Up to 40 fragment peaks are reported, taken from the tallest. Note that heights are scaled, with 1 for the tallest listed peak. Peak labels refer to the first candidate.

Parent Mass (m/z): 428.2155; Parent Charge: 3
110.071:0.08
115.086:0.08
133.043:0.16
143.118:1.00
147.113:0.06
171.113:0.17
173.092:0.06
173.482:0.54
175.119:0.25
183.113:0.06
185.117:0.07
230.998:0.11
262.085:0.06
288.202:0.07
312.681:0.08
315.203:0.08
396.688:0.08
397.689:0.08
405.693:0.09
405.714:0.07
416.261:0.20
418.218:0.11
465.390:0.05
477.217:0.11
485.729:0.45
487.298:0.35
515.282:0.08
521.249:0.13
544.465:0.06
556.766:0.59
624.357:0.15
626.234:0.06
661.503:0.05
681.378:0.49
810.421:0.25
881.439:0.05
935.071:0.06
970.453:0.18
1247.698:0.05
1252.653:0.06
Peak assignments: 175.12 -> y1 +R; 288.20 -> y2 +I; 416.26 -> y4 +GA; 487.30 -> y5 +A; 624.36 -> y6 +H; 312.68 -> y6^2; 681.38 -> y7 +G; 810.42 -> y8 +E; 405.71 -> y8^2; 970.45 -> y9 +C(+57.02); 485.73 -> y9^2; 521.25 -> y10^2 +A; 556.77 -> y11^2 +A; 171.11 -> b2 +AV; 477.22 -> y9-17^2; 143.12 -> a2; 110.07 -> imm. H; 133.04 -> imm. C(cam)
Candidate: AVAAC(+57.02)EGHAGAIR [high, 99%]
Molecular formula: C52H87N19O17S; Theoretical neutral mass: 1281.6248 Da; Precursor mass error: -0.1 ppm; Intensity explained: 70%; Bond coverage: 10 of 12; Protein: Pre-mRNA-processing factor 19 (CHLRE_02g073650v5, A8I9S6); Position in protein: 380-392; Taxon: Chlamydomonas reinhardtii; Precursor neutral mass: 1281.625 Da

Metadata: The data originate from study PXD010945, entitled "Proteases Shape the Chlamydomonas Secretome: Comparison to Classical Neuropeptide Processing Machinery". The specimen is from Chlamydomonas reinhardtii. Enzymatic digestion was performed using trypsin. Acquired on Orbitrap Fusion with HCD.